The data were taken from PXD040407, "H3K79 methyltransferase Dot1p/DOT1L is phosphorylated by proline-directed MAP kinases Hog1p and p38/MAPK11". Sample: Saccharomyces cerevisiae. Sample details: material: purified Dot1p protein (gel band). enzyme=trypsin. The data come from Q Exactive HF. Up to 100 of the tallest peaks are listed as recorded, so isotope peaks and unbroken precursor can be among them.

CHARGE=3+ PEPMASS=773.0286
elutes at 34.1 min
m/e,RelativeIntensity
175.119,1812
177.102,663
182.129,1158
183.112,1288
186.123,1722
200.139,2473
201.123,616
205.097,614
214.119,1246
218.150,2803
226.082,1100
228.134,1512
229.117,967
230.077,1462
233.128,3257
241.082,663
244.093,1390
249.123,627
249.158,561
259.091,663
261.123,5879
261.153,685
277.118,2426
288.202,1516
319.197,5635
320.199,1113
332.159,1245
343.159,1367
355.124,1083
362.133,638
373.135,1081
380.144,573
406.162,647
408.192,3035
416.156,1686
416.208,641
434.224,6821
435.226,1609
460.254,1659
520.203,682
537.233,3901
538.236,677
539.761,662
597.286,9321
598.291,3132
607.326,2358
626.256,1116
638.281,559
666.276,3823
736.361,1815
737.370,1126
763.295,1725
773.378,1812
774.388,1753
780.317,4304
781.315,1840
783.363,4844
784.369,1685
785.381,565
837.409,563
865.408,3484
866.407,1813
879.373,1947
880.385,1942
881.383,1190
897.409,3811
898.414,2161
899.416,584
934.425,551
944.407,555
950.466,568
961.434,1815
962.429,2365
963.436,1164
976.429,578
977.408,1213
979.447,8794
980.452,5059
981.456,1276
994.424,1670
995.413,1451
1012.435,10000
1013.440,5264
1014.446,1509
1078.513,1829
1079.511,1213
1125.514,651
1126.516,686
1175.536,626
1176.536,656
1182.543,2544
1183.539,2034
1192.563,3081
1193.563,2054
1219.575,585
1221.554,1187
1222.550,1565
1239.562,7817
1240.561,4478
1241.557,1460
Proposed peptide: KAPYFEENVGGIDNWYDTAK [99%]
Modifications: none
Chemical formula: C106H149N25O34
Precursor error: -2.5 ppm
Backbone bonds with an ion: 16 of 19
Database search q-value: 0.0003
Protein: Inactive deaminase YJL070C (YJL070C, P40361)
Protein positions: 831-850
Taxon: Saccharomyces cerevisiae
Measured neutral mass: 2316.064 Da
Matched peaks: y2 +AK at 218.150 | y3 +T at 319.197 | y4 +D at 434.224 | y5 +Y at 597.286 | y6 +W at 783.363 | y7 +N at 897.409 | y8 +D at 1012.435 | y9 +I at 1125.514 | y10 +G at 1182.543 | y11 +G at 1239.562 | b2 +KA at 200.139 | b4 +PY at 460.254 | b5 +F at 607.326 | b6 +E at 736.361 | b7 +E at 865.408 | b8 +N at 979.447 | b9 +V at 1078.513 | b9²⁺ at 539.761 | b11 +GG at 1192.563 | y2-NH3 at 201.123 | y4-H2O at 416.208 | y8-H2O at 994.424 | y8-NH3 at 995.413 | y11-H2O at 1221.554 | b2-H2O at 182.129 | b2-NH3 at 183.112 | b8-H2O at 961.434 | b8-NH3 at 962.429 | b11-NH3 at 1175.536 | a7 at 837.409 | internal-NV-CO at 186.123 | internal-NV at 214.119 | internal-EN-H2O at 226.082 | internal-GGI at 228.134 | internal-ID at 229.117 | internal-DN at 230.077 | internal-PY-CO at 233.128 | internal-EE-H2O at 241.082 | internal-EN at 244.093 | internal-FE-CO at 249.123 | internal-EE at 259.091 | internal-PY at 261.123 | internal-FE at 277.118 | internal-APY at 332.159 | internal-ENV at 343.159 | internal-EEN-H2O at 355.124 | internal-YDT-H2O at 362.133 | internal-EEN at 373.135 | internal-YDT at 380.144 | internal-FEE at 406.162 | internal-PYF at 408.192 | internal-DNW at 416.156 | internal-FEEN at 520.203 | internal-PYFE at 537.233 | internal-PYFEE at 666.276 | internal-PYFEEN at 780.317 | y3 iso1 at 320.199 | y4 iso1 at 435.226 | internal-PYFE iso1 at 538.236 | y5 iso1 at 598.291 | b6 iso1 at 737.370 | internal-PYFEEN iso1 at 781.315 | y6 iso1 at 784.369 | b7 iso1 at 866.407 | y7 iso1 at 898.414 | y7 iso2 at 899.416 | b8-NH3 iso1 at 963.436 | b8 iso1 at 980.452 | b8 iso2 at 981.456 | y8 iso1 at 1013.440 | y8 iso2 at 1014.446 | b9 iso1 at 1079.511 | y9 iso1 at 1126.516 | b11-NH3 iso1 at 1176.536 | y10 iso1 at 1183.539 | b11 iso1 at 1193.563 | y11-H2O iso1 at 1222.550 | y11 iso1 at 1240.561 | y11 iso2 at 1241.557